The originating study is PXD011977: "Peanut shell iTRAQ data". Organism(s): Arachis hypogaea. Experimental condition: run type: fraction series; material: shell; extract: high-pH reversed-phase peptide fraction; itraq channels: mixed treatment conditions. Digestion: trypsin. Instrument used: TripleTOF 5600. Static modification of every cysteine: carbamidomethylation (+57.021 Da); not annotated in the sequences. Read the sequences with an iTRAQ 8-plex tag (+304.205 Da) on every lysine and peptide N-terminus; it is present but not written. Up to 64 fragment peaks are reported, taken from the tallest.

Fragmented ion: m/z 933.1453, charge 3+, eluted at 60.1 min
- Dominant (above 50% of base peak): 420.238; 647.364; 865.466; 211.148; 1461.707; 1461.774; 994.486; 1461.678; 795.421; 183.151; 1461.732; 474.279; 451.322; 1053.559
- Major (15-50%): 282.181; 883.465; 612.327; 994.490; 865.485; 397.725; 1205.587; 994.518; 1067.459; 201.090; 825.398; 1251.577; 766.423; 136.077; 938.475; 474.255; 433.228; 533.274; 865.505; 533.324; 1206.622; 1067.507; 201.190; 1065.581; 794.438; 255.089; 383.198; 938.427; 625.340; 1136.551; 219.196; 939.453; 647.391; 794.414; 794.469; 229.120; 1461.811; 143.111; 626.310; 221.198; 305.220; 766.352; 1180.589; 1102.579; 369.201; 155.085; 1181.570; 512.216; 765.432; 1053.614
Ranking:
1) N(deam)LNFAEAASLPLAIETAYEGLER - confident
Calculated monoisotopic mass: 2796.4488 Da; Precursor error: -12.4 ppm; Matched intensity: 28%; Cleavages seen: 11 of 22; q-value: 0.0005
Annotation: 136.077 = Y immonium | 229.120 = y4-NH3²⁺ | 282.181 = internal PLA | 420.238 = b1 | 533.324 = b2 | 626.310 = y11²⁺ | 647.364 = b3 | 794.438 = b4 | 865.466 = b5 | 938.475 = y8 | 994.518 = b6 | 1067.507 = y9 | 1180.589 = y10 | 1205.587 = b9-H2O | 1461.774 = y13